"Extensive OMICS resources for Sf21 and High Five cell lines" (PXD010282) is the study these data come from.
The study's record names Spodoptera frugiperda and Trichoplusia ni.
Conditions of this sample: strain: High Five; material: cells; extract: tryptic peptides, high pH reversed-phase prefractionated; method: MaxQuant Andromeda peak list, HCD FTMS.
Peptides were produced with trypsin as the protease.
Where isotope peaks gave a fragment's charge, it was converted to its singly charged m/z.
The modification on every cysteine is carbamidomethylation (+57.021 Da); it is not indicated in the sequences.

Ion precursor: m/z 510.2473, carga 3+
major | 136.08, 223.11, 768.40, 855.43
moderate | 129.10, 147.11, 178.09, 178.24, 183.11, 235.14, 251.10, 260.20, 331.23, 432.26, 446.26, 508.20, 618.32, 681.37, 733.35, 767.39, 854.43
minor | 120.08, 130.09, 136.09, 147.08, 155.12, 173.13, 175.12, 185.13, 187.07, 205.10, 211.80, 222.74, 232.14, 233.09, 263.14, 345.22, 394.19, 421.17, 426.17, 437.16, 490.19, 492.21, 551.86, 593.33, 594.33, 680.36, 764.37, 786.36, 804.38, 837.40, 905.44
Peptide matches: {"VYFDVTADGESLGR": "99%"}
Mass error: -0.3 ppm; Backbone bonds with an ion: 9 of 13; Source protein: Peptidyl-prolyl cis-trans isomerase (LOC113501931, A0A7E5WEB6); Protein positions: 44-57
Fragment assignments: 120.08 = Imm-F; 136.08 = Imm-Y; 175.12 = y1; 232.14 = y2; 235.14 = a2; 263.14 = b2; 345.22 = y3; 394.19 = y8-NH3++; 426.17 = int YFD; 432.26 = y4; 618.32 = y6; 733.35 = y7; 786.36 = y8-H2O; 804.38 = y8; 905.44 = y9